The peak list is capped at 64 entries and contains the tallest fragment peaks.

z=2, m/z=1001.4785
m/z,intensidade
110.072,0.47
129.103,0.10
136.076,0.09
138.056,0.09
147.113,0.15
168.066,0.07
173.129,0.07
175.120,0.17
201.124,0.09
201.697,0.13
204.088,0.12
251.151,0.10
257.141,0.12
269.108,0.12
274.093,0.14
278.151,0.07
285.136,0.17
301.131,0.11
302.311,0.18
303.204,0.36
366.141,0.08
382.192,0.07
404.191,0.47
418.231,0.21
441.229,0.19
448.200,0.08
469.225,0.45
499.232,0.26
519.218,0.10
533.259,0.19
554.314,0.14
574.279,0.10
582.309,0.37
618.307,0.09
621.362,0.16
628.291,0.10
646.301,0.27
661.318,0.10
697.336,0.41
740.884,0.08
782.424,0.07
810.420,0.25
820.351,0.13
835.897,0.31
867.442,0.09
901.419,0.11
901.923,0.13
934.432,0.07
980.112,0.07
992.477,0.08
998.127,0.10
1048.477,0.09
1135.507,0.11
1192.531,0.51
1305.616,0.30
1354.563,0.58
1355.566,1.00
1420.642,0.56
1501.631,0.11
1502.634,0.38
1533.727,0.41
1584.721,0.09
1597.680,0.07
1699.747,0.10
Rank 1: SLMHLDLGSNC[Carbamidomethyl]LQDDGVK
Reliability: confident, 99%
Not ruled out: none close
Matched intensity: 55% | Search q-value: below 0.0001 | Protein match: NLR family pyrin domain containing 14 (NLRP14, A0A3Q1LRH3) | Residues: 904-921 | Organism: Bos taurus | Measured neutral mass: 2000.942 Da | Order not fixed by the main ion series: S1-L2, C11-L12, G16-V17
What each peak is: y1 = 147.113; y3 = 303.204; y4 = 418.231; y5 = 533.259; y6 = 661.318; y8 = 934.432; y9 = 1048.477; y10 = 1135.507; y11 = 1192.531; y12 = 1305.616; y13 = 1420.642; y14 = 1533.727; y15 2+ = 835.897; y16 2+ = 901.419; b2 = 201.124; b4 = 469.225; b5 = 582.309; b6 = 697.336; b7 = 810.420; b8 = 867.442; b14 = 1584.721; b15 = 1699.747; y1-H2O = 129.103; a2 = 173.129; a4 = 441.229; a5 = 554.314; a7 = 782.424; precursor-H2O 2+ = 992.477; HL internal = 251.151; MH internal = 269.108; LMH internal = 382.192; Imm-H = 110.072; y16 2+ 13C = 901.923

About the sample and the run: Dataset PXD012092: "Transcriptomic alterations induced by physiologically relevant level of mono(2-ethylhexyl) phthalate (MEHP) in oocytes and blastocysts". Sample source (organism): Bos taurus. Sample conditions: material: in vitro matured oocytes (pool of 200). The proteins underwent trypsin digestion. Mass spectrometer used: Q Exactive.